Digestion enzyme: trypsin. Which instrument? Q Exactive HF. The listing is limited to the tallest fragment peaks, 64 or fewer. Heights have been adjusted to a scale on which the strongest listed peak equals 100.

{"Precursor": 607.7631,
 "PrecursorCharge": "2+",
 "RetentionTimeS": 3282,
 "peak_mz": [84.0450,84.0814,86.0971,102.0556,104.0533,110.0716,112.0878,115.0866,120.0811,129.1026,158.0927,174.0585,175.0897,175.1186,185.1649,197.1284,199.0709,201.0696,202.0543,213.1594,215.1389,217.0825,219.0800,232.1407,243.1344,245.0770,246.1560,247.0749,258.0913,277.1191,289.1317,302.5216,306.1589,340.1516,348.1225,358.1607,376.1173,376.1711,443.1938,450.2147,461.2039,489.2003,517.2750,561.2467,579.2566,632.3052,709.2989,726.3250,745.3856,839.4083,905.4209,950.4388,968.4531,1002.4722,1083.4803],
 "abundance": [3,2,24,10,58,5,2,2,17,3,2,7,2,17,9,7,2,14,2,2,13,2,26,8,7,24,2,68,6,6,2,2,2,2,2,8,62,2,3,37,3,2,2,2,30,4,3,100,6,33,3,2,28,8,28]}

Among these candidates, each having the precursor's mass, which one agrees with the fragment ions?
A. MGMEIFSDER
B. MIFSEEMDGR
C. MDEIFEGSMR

Answer: C, MDEIFEGSMR.

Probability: 99%
Peak identities: 726.33 = y6; 247.07 = b2; 376.12 = b3; 104.05 = immonium M; 450.21 = y4; 839.41 = y7; 579.26 = y5; 1083.48 = y9; 968.45 = y8; 219.08 = a2; 245.08 = internal DE; 86.10 = immonium L/I; 175.12 = y1; 120.08 = immonium F; 215.14 = internal EI-CO; 102.06 = immonium E; 358.16 = internal DEI; 243.13 = internal EI; 277.12 = internal FE; 84.05 = immonium E-H2O; 461.20 = a4; 709.30 = y6-NH3; 158.09 = y1-NH3; 561.25 = y5-H2O; 950.44 = y8-H2O; 217.08 = internal DE-CO; 348.12 = a3; 306.16 = y2; 340.15 = internal DEI-H2O; 489.20 = b4; 289.13 = y2-NH3; 112.09 = immonium R-NH3
Likely interfering peptide: VIPC[Carbamidomethyl]LDVADGR (2+, m/z 607.81): 213.16 = b2; 232.14 = y2; 517.28 = y5; 745.39 = y7; 905.42 = y8; 1002.47 = y9